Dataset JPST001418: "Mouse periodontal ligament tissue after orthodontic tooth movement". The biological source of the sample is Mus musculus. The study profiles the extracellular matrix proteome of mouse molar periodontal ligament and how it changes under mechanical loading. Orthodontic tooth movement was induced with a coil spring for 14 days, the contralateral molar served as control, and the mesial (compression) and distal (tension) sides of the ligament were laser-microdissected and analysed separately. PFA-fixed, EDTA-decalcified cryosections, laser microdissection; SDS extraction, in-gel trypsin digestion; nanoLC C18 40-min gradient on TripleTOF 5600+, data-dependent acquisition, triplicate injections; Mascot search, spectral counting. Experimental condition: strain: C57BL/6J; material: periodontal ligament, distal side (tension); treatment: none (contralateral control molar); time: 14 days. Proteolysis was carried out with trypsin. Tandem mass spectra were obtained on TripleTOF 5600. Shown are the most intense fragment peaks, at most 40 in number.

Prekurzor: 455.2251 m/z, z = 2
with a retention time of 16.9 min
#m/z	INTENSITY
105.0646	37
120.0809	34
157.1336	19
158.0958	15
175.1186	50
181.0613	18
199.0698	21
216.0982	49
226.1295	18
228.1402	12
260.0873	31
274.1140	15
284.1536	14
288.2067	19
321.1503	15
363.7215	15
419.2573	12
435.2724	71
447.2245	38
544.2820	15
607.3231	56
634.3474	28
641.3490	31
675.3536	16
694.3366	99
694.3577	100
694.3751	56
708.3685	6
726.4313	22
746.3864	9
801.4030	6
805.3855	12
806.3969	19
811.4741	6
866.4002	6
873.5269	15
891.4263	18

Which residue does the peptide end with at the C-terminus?
R, that is, arginine.

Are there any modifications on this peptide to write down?
None to report.

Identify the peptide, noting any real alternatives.
SQSGDFLR
ID confidence: 0.99

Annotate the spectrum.
y(1) +R at 175.1186, y(2) +L at 288.2067, y(3) +F at 435.2724, y(5) +GD at 607.3231, y(6) +S at 694.3577, b(2) +SQ at 216.0982, y(7)-NH3 at 805.3855, b(2)-NH3 at 199.0698, int. SGD at 260.0873, immonium F at 120.0809

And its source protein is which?
Peptidyl-prolyl cis-trans isomerase FKBP9 (Fkbp9, Q9Z247), residues 275 to 282.

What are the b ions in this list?
b2.